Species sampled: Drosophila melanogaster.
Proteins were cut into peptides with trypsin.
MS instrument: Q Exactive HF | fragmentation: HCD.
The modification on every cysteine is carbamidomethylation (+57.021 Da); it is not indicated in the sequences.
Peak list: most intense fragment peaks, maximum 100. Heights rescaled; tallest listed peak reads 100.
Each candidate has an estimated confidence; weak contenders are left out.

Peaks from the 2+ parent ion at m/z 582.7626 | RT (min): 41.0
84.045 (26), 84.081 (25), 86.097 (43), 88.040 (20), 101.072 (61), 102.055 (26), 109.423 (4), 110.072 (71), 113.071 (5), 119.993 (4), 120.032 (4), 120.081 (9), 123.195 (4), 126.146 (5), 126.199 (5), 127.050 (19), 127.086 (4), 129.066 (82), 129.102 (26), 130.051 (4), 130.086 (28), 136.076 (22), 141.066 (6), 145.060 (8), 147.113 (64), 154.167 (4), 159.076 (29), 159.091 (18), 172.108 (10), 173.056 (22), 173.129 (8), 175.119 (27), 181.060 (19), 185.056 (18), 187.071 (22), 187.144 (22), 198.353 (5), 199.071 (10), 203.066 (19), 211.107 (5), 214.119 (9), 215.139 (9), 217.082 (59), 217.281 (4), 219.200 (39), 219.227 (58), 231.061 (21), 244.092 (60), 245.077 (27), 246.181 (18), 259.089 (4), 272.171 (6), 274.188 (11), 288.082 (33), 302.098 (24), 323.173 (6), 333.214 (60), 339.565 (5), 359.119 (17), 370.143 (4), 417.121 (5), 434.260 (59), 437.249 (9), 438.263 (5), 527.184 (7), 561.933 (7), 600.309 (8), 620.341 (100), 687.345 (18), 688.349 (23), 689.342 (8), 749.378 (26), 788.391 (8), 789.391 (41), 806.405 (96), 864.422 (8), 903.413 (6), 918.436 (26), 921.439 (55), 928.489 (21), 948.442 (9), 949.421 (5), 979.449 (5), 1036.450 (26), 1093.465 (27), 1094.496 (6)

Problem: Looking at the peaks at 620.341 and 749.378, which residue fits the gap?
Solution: Between the peaks lies a gap of 129.037, matching glutamate (E), for which the residue mass is 129.043.

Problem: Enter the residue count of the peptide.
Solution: Length: 11 residues.

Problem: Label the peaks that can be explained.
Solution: 147.113 -> y1 +K, 246.181 -> y2 +V, 333.214 -> y3 +S, 434.260 -> y4 +T, 620.341 -> y5 +W, 749.378 -> y6 +E, 806.405 -> y7 +G, 921.439 -> y8 +D, 1036.450 -> y9 +D, 129.066 -> b2 +AG, 244.092 -> b3 +D, 359.119 -> b4 +D, 129.102 -> y1-18, 130.086 -> y1-17, 788.391 -> y7-18, 903.413 -> y8-18, 101.072 -> a2, 145.060 -> int. GD-28, 159.076 -> int. GE-28, 173.056 -> int. GD, 187.071 -> int. GE, 203.066 -> int. DD-28, 231.061 -> int. DD, 288.082 -> int. GDD, 302.098 -> int. DGE, 84.045 -> immonium E-18, 84.081 -> immonium K-17, 88.040 -> immonium D, 102.055 -> immonium E, 159.091 -> immonium W

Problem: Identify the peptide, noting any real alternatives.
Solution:
1. AGDDGEWTSVK 99%

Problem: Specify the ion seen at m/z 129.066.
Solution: You are looking at b2 at m/z 129.066, which corresponds to the first 2 residues (AG), charge 1+.

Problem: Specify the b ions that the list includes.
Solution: b2, b3 and b4.